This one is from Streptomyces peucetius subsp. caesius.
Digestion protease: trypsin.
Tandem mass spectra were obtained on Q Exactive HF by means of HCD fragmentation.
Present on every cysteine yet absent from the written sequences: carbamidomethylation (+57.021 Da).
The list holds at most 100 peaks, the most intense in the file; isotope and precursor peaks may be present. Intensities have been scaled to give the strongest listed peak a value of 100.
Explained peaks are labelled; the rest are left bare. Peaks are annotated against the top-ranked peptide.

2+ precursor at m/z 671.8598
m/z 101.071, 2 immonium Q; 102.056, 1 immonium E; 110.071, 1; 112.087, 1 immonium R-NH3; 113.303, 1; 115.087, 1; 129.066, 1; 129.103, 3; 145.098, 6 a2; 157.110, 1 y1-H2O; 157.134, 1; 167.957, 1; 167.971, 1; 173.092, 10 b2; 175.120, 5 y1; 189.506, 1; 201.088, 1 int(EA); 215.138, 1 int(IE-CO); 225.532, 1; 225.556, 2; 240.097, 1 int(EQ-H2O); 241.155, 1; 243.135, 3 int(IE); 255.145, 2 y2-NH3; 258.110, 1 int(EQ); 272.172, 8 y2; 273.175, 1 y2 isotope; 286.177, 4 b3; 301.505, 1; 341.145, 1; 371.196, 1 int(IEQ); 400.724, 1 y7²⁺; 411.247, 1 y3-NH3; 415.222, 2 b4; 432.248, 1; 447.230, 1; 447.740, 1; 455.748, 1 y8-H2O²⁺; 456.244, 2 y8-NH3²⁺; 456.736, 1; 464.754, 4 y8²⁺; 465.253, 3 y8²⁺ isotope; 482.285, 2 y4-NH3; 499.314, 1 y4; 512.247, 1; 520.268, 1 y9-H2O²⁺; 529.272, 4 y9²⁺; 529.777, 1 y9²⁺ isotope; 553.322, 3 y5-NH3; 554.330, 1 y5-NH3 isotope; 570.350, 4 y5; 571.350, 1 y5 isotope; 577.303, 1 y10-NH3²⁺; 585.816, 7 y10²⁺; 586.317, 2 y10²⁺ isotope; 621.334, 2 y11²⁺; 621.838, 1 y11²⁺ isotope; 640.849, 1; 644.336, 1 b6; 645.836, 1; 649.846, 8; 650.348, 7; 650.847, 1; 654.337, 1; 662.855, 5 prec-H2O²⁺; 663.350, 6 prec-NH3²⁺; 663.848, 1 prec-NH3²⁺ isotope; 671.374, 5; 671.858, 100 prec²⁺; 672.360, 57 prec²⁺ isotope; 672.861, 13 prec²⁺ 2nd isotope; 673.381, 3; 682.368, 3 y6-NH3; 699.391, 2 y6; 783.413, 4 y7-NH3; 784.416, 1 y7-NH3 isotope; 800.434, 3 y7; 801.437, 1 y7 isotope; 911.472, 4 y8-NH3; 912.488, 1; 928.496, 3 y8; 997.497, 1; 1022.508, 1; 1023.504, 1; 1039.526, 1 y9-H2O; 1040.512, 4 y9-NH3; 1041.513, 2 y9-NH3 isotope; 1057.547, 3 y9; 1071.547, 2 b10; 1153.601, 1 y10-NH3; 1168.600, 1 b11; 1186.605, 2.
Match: TAIEQTEAARPR
Confidence in the match: very strong, 99%
Theoretical neutral mass: 1341.7001 Da | Error: +3.7 ppm | Share of listed intensity explained: 86% | Backbone bonds with an ion: 10 of 11 | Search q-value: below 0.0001 | Source protein: TetR/AcrR family transcriptional regulator (OGH68_24145, A0ABY6IBK4) | Location: 2-13 | Observed mass: 1341.705 Da | Residues whose order the peaks leave open: A9-R10